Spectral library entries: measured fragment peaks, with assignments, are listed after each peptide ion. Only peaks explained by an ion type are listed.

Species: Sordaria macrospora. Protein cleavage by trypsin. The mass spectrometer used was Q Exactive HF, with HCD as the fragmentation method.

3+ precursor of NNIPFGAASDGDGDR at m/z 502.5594
	(920.373, 21) y10
	(792.312, 11) y8
	(721.274, 56) y7
	(714.357, 9) b7
	(703.264, 6) y7-18
	(686.359, 6) a7
	(643.317, 20) b6
	(634.242, 46) y6
	(519.215, 100) y5
	(462.192, 10) y4
	(347.166, 73) y3
	(342.177, 48) b3
	(330.142, 7) y3-17
	(325.153, 7) b3-17
	(302.150, 31) internal-PFG
	(245.128, 10) internal-PF
	(229.094, 81) b2
	(217.134, 34) internal-PF-28
	(212.067, 29) b2-17
	(205.097, 6) internal-FG
	(203.066, 7) internal-SD
	(201.099, 11) a2
	(175.119, 89) y1
	(173.057, 6) internal-DG
	(159.078, 8) internal-AS
	(158.092, 21) y1-17
	(145.060, 6) internal-DG-28
	(141.066, 8) internal-AS-18
	(131.082, 7) internal-AS-28
	(120.081, 56) imm(F)
	(112.088, 8) imm(R-17)
Confidence: 99%

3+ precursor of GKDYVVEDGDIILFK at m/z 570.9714
	(1049.546, 40) y9
	(920.501, 46) y8
	(805.472, 36) y7
	(748.449, 12) y6
	(662.348, 37) b6
	(633.433, 30) y5
	(563.287, 77) b5
	(535.288, 43) a5
	(520.349, 48) y4
	(464.211, 32) b4
	(407.265, 98) y3
	(401.166, 45) internal-VEDG
	(399.224, 15) internal-GDII
	(378.167, 41) internal-DYV
	(342.202, 10) internal-DII
	(302.098, 14) internal-EDG
	(301.151, 50) b3
	(294.181, 100) y2
	(288.083, 34) internal-DGD
	(286.140, 14) internal-GDI
	(283.142, 10) b3-18
	(276.173, 13) y2-18
	(186.124, 35) b2
	(147.113, 78) y1
	(136.076, 45) imm(Y)
	(130.086, 29) y1-17
	(129.103, 80) y1-18
	(120.081, 43) imm(F)
Confidence: 99%

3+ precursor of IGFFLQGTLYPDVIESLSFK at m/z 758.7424
	(1134.605, 92) y10
	(1116.591, 4) y10-18
	(1037.552, 38) y9
	(977.538, 6) b9
	(959.529, 15) b9-18
	(922.530, 31) y8
	(864.454, 7) b8
	(846.451, 34) b8-18
	(823.458, 71) y7
	(710.374, 65) y6
	(706.390, 6) b6
	(692.363, 5) y6-18
	(641.314, 6) internal-PDVIES
	(581.332, 37) y5
	(578.330, 4) b5
	(567.810, 5) y10^2+
	(554.283, 7) internal-PDVIE
	(550.337, 6) a5
	(494.301, 11) y4
	(465.254, 23) b4
	(437.254, 6) a4
	(425.239, 15) internal-PDVI
	(389.217, 7) internal-FLQ
	(381.215, 32) y3
	(352.165, 25) internal-GFF
	(330.168, 5) internal-IES
	(318.181, 14) b3
	(312.157, 60) internal-PDV
	(294.179, 20) y2
	(272.161, 4) internal-GTL
	(254.151, 17) internal-GTL-18
	(243.134, 5) internal-IE
	(215.139, 4) internal-TL
	(213.161, 4) internal-VI
	(213.088, 100) internal-PD
	(185.166, 5) internal-VI-28
	(185.093, 31) internal-PD-28
Confidence: 99%

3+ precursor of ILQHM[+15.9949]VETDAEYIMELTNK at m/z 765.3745
	(1283.589, 40) b11
	(1154.534, 10) b10
	(1083.518, 11) b9
	(1011.507, 39) y8
	(867.440, 13) b7
	(848.456, 57) y7
	(738.390, 9) b6
	(735.371, 100) y6
	(639.331, 11) b5
	(604.329, 34) y5
	(492.294, 15) b4
	(475.287, 37) y4
	(374.174, 12) internal-IME
	(362.205, 64) y3
	(345.180, 8) y3-17
	(277.156, 11) internal-YI
	(261.157, 48) y2
	(261.090, 26) internal-ME
	(249.161, 35) internal-YI-28
	(244.131, 7) y2-17
	(231.099, 8) internal-ET
	(227.175, 7) b2
	(217.081, 8) internal-TD
	(201.088, 11) internal-AE
	(199.181, 32) a2
	(187.071, 11) internal-DA
Confidence: 99%